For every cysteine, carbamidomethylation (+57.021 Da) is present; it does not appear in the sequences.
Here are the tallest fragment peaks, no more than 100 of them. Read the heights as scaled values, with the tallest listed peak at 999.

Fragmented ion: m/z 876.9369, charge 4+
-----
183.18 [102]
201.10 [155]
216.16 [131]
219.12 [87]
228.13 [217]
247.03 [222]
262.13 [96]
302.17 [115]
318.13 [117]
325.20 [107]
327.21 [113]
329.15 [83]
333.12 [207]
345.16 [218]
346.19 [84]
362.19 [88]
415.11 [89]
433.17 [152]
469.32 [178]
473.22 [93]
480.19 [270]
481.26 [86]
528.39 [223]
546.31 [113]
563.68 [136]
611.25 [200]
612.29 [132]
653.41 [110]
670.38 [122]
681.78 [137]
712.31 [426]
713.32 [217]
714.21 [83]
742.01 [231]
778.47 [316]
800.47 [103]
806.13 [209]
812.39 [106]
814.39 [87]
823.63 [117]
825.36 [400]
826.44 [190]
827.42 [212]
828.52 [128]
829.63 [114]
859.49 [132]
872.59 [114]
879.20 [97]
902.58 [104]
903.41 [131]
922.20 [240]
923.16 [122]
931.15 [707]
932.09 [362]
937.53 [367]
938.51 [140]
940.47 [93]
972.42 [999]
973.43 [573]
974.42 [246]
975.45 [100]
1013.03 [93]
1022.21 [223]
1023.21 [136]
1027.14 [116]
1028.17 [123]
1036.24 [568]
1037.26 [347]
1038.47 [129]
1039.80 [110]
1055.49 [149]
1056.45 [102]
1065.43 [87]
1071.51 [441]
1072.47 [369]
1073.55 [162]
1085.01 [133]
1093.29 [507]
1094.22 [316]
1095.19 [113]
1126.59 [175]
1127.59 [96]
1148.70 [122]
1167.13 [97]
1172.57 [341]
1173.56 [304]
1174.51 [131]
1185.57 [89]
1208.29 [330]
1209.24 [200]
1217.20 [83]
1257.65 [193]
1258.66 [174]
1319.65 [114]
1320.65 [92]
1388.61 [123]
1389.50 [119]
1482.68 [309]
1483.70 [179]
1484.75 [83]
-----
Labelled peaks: y3+ (333.12), y4+ (480.19), y5+ (611.25), y6+ (712.31), y7+ (825.36), y8+ (972.42), y9+ (1071.51), y10+ (1172.57), y11+ (1319.65), b2+ (228.13), b3+ (327.21), b7+ (827.42), b8+ (940.47), b9+ (1055.49), b9++ (528.39), b10+ (1126.59), b12+ (1388.61), b14++ (823.63), b16++ (902.58), b17++ (931.15), b19++ (1036.24), b20++ (1093.29), b22++ (1217.20), b19-H2O++ (1027.14), b22-H2O++ (1208.29), a6+ (670.38), b11+ or b23-H2O++ (1257.65), y4+ M+1 (481.26), y6+ M+1 (713.32), y7+ M+1 (826.44), b7+ M+1 (828.52), y8+ M+1 (973.43), b9+ M+1 (1056.45), y9+ M+1 (1072.47), b10+ M+1 (1127.59), y10+ M+1 (1173.56), y11+ M+1 (1320.65), b12+ M+1 (1389.50)
Possible sequences:
1. LNVKNEELDAMMKEASGPINFTVFLTMFGEK as its M+1 isotope, probability 0.80
2. LNVKNEELDAMMKEASGPIN[+0.9840]FTVFLTMFGEK, probability 0.10
Taxon: Homo sapiens

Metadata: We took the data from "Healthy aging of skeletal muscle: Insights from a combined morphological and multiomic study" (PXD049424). The sample comes from Homo sapiens. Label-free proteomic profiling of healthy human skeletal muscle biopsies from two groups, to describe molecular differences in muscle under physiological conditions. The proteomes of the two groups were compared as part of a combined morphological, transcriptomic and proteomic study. Experimental condition: material: skeletal muscle biopsy; clinical group: healthy (no neuromuscular disorder); extract: whole tissue protein lysate, tryptic digest. Cleavage enzyme: trypsin. Spectra were acquired by HCD fragmentation; the instrument was Orbitrap Fusion Lumos. Fragment m/z values are accurate only to about 0.5.